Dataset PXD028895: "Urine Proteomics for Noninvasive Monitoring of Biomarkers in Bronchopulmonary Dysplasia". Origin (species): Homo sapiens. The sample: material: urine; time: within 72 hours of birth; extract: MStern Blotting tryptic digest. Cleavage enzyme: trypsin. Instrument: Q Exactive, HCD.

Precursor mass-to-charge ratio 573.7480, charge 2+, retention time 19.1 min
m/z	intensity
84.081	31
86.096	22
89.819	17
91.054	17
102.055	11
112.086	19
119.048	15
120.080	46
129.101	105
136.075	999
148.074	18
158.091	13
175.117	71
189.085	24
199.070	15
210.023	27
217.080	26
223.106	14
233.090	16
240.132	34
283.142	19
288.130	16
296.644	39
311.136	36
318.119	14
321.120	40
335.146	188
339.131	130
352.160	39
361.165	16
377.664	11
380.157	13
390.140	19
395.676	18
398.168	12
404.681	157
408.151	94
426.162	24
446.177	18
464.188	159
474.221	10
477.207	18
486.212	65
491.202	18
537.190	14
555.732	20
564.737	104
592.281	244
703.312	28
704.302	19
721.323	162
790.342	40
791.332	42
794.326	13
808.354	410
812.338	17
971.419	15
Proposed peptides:
- [Formyl]-FYSEKEC[Carbamidomethyl]R [0.85]
- other [0.15]
Modifications: formylation on the N-terminus and carbamidomethylation on C7
Formula: C49H71N13O17S
Precursor mass error: +0.3 ppm
Share of listed intensity explained: 90%
Cleavages seen: 7 of 7
Source protein: Protein AMBP (AMBP, P02760)
Residues: 327-334
Protein's organism: Homo sapiens
Measured neutral mass: 1145.481 Da
Order not shown by the fragments: none
Identified fragments:
84.081	31	imm. K-NH3
86.096	22	?
89.819	17	?
91.054	17	?
102.055	11	imm. E
112.086	19	imm. R-NH3
119.048	15	?
120.080	46	imm. F
129.101	105	?
136.075	999	imm. Y
148.074	18	a1
158.091	13	y1-NH3
175.117	71	y1
189.085	24	SE-CO internal
199.070	15	SE-H2O internal
210.023	27	?
217.080	26	SE internal
223.106	14	?
233.090	16	?
240.132	34	?
283.142	19	?
288.130	16	y4-NH3++
296.644	39	y4++
311.136	36	a2
318.119	14	y2-NH3
321.120	40	b2-H2O
335.146	188	y2
339.131	130	b2
352.160	39	y5-H2O++
361.165	16	y5++
377.664	11	?
380.157	13	?
390.140	19	?
395.676	18	y6-H2O++
398.168	12	a3
404.681	157	y6++
408.151	94	b3-H2O
426.162	24	b3
446.177	18	y3-H2O
464.188	159	y3
474.221	10	?
477.207	18	y7-H2O++
486.212	65	y7++
491.202	18	?
537.190	14	b4-H2O
555.732	20	?
564.737	104	precursor-H2O++
592.281	244	y4
703.312	28	y5-H2O
704.302	19	y5-NH3
721.323	162	y5
790.342	40	y6-H2O
791.332	42	y6-NH3
794.326	13	b6-H2O
808.354	410	y6
812.338	17	b6
971.419	15	y7